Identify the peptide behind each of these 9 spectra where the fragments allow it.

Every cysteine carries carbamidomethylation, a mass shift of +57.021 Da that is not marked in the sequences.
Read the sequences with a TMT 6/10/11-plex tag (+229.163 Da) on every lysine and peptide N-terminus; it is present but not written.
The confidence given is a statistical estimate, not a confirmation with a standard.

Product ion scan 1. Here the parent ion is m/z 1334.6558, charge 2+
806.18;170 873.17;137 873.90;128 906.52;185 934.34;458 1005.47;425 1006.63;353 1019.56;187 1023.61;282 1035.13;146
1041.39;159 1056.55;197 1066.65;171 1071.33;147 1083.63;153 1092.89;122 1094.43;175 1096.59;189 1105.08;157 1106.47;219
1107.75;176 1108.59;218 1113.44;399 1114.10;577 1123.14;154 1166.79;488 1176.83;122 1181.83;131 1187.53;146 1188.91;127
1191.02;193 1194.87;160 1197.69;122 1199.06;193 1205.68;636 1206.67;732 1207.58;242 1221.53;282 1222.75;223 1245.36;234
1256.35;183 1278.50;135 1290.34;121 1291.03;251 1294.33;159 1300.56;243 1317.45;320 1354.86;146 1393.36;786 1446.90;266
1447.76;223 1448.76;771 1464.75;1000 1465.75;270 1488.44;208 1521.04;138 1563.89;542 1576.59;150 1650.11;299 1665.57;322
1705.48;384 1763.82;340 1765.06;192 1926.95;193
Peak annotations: 1205.68 = b10, 934.34 = b7, 1005.47 = b8, 1221.53 = y10, 1106.47 = y9, 1019.56 = y8, 906.52 = y7 or a7, 1576.59 = y13, 1187.53 = b10-H2O
Interpretation: TLSSSTQASIEIDSLYEGIDFY
Estimated probability: 0.90

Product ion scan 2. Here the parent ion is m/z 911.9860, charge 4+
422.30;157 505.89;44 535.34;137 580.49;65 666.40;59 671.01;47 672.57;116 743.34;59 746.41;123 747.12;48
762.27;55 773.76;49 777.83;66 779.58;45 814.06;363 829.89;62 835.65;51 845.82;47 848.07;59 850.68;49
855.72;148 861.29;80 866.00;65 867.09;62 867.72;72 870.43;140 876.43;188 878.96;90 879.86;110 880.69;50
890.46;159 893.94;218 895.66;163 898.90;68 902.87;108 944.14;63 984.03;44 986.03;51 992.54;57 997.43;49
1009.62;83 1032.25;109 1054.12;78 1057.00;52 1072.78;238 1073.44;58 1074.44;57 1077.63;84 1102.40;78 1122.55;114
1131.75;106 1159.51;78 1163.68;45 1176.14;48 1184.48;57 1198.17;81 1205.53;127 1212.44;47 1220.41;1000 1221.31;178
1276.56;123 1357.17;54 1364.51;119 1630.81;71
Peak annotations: 1220.41 = y20 2+, 814.06 = y20 3+, 1072.78 = y17 2+, 870.43 = y13 2+, 535.34 = b3, 1205.53 = b10, 746.41 = b6, 1364.51 = b24 2+, 672.57 = y16 3+, 1122.55 = y18 2+, 1077.63 = b9, 944.14 = b17-H2O 2+, 986.03 = y25 3+
Interpretation: AYAPGGPAYQPVVEAFGTDILHQDGTINRK selected as M+1
Estimated probability: 0.90

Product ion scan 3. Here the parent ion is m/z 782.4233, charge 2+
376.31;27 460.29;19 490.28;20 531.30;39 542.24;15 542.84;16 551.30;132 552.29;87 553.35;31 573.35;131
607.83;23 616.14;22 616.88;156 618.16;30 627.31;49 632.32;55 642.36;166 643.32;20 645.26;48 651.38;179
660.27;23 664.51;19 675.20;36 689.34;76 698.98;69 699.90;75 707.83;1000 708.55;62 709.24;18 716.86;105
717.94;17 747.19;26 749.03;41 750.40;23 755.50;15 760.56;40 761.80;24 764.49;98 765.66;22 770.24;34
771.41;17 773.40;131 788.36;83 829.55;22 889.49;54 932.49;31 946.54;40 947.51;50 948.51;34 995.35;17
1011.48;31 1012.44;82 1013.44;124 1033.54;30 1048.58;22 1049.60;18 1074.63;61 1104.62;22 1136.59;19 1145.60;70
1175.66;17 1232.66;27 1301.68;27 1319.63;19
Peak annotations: 773.40 = precursor-H2O 2+, 788.36 = b6, 689.34 = b5, 1145.60 = b10, 1074.63 = b9, 632.32 = b4, 889.49 = b7, 760.56 = a6, 946.54 = b8, 531.30 = b3, 932.49 = y10, 1033.54 = y11, 1232.66 = b11, 1301.68 = b12-H2O, 1104.62 = y12, 490.28 = y5, 460.29 = b2, 1319.63 = b12
Interpretation: TEATGVTGQASSLL
Estimated probability: 0.99

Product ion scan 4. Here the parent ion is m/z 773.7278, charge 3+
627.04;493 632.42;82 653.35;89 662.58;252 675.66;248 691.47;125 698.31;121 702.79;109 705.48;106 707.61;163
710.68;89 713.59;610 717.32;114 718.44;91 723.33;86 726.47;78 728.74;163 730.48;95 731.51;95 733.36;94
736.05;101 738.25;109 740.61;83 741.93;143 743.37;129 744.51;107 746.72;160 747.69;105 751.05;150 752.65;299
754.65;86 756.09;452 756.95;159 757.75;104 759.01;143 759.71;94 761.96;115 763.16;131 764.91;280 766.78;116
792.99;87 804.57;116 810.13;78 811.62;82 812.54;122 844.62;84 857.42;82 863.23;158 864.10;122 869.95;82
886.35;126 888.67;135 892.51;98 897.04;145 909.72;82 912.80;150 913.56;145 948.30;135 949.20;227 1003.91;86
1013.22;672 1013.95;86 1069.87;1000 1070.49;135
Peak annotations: 1069.87 = b17 2+, 1013.22 = b16 2+, 627.04 = b9 2+, 662.58 = b10 2+, 888.67 = b6, 723.33 = y6
Interpretation: FVELGLSNYASWEVAEIY
Estimated probability: 0.60

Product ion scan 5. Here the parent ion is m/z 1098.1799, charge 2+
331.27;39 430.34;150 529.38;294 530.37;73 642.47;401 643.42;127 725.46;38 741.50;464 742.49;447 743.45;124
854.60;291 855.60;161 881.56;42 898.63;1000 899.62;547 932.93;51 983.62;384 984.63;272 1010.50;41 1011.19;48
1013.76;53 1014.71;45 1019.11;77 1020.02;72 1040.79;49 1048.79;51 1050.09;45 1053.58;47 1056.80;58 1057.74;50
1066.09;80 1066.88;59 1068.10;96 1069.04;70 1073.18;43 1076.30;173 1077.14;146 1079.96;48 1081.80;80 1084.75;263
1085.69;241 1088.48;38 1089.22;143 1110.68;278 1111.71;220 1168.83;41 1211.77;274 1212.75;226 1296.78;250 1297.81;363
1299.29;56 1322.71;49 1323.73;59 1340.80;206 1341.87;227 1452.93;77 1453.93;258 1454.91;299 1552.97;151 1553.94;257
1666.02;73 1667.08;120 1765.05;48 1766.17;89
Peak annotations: 898.63 = y6, 899.62 = y6 13C, 741.50 = b5, 642.47 = b4, 983.62 = b7, 529.38 = b3, 854.60 = b6, 1110.68 = y8, 1211.77 = y9, 984.63 = b7 13C, 1084.75 = b8, 1453.93 = y11, 1296.78 = b10, 1212.75 = y9 13C, 1111.71 = y8 13C, 1340.80 = y10, 855.60 = b6 13C, 1552.97 = y12, 430.34 = b2, 643.42 = b4 13C, 1452.93 = b12, 530.37 = b3 13C, 1666.02 = y13, 1323.73 = y10-NH3, 1056.80 = a8, 1013.76 = y7, 1322.71 = y10-H2O, 1765.05 = y14, 881.56 = y6-NH3, 331.27 = b1, 725.46 = y4-NH3
Interpretation: TVVIVIETPDGVPIKR selected as M+1
Estimated probability: 0.99

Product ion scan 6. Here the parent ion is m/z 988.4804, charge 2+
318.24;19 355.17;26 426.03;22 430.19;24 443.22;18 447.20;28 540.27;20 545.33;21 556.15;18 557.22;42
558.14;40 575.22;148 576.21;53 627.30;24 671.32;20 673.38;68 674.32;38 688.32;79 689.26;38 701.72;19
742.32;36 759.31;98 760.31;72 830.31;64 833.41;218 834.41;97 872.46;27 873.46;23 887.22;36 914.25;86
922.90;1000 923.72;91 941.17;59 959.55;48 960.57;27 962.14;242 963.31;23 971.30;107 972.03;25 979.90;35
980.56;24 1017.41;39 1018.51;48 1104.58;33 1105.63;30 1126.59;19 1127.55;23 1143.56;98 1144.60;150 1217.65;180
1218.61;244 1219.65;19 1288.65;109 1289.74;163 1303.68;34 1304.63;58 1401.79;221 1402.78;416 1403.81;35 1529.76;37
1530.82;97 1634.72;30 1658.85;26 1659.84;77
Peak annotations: 1401.79 = b11, 833.41 = b5, 1217.65 = b9, 575.22 = y5, 1288.65 = b10, 759.31 = y7, 1143.56 = y11, 834.41 = b5 13C, 688.32 = y6, 673.38 = b4, 576.21 = y5 13C, 959.55 = y9, 557.22 = y5-H2O, 1017.41 = b7, 674.32 = b4 13C, 689.26 = y6 13C, 1529.76 = b12, 742.32 = y7-NH3, 1303.68 = y12, 1104.58 = b8, 1105.63 = b8 13C, 447.20 = y4, 872.46 = y8, 960.57 = y9 13C, 1658.85 = b13, 545.33 = b3, 671.32 = y6-NH3, 318.24 = y3, 1126.59 = y11-NH3
Interpretation: ISDQCPSSLAIQENAN
Estimated probability: 0.99

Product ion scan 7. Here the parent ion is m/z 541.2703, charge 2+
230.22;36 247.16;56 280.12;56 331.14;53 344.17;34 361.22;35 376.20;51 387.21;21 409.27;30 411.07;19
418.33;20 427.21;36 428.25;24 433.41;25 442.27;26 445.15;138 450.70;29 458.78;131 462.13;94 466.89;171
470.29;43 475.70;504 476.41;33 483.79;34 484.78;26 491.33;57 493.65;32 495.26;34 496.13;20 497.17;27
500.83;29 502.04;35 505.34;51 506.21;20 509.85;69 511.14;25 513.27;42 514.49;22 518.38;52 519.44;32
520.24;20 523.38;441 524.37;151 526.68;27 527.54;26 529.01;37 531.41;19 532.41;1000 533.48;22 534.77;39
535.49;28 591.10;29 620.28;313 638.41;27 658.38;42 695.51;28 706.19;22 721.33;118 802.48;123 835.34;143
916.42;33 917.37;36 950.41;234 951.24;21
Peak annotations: 532.41 = precursor-H2O 2+, 620.28 = b3, 950.41 = b6, 835.34 = b5, 445.15 = y4-NH3, 721.33 = b4, 462.13 = y4, 491.33 = b2, 247.16 = y2, 361.22 = y3, 344.17 = b1, 951.24 = b6 13C
Interpretation: NFETNDL
Estimated probability: 0.99

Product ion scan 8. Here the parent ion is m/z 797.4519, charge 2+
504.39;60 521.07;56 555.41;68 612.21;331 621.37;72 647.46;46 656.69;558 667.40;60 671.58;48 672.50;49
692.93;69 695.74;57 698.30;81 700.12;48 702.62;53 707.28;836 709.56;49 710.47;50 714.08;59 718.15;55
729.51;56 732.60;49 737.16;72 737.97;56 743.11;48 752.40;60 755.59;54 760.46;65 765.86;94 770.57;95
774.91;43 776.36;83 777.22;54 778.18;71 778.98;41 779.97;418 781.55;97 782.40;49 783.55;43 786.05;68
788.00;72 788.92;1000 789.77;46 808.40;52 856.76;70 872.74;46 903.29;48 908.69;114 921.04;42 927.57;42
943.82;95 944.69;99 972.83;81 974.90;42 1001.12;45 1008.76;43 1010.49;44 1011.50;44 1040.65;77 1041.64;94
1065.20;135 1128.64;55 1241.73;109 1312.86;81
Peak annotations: 788.92 = precursor-H2O 2+, 781.55 = b7-H2O, 1040.65 = b10, 667.40 = y6, 710.47 = b6-H2O, 782.40 = b7-H2O 13C, 671.58 = b5, 1010.49 = y11, 927.57 = b9
Interpretation: LGALSGAGALSLATY
Estimated probability: 0.40

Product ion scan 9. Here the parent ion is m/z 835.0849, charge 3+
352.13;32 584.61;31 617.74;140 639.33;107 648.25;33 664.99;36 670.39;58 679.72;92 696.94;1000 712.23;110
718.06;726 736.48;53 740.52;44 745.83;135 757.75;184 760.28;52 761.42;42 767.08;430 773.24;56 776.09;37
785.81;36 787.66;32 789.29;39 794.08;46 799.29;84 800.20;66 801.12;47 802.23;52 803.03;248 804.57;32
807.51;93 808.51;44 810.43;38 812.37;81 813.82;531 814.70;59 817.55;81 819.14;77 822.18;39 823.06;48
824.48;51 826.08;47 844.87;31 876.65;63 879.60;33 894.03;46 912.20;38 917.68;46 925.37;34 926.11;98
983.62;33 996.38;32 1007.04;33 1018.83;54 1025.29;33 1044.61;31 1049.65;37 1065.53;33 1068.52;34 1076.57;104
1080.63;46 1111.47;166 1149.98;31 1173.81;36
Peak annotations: 696.94 = b8 2+, 718.06 = b14 3+, 767.08 = b15 3+, 803.03 = b10 2+, 1111.47 = y8, 617.74 = b12 3+, 745.83 = b9 2+, 639.33 = b7 2+, 1076.57 = b14 2+, 926.11 = b12 2+, 807.51 = b5, 679.72 = b13 3+, 876.65 = b11 2+, 670.39 = b4, 1080.63 = y15 2+, 808.51 = b5 13C, 352.13 = y2, 996.38 = y7-H2O
Interpretation: NPQTHLKDPDM[+15.9949]VWDFW
Estimated probability: 0.99

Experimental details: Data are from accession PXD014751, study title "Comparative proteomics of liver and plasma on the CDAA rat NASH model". Organism of origin: Rattus norvegicus. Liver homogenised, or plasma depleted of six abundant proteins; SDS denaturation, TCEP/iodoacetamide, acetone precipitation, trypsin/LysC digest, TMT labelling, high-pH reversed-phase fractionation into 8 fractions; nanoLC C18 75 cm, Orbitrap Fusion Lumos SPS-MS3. Sample details: strain: Han Wistar (RjHan:WI); time: 12 weeks on diet; diet: CDAA and CSAA animals mixed in one TMT plex. The sample was digested using trypsin. Instrument used: Orbitrap Fusion Lumos. Fragmentation used: CID. Low-resolution MS/MS; allow 0.5 m/z on fragment masses.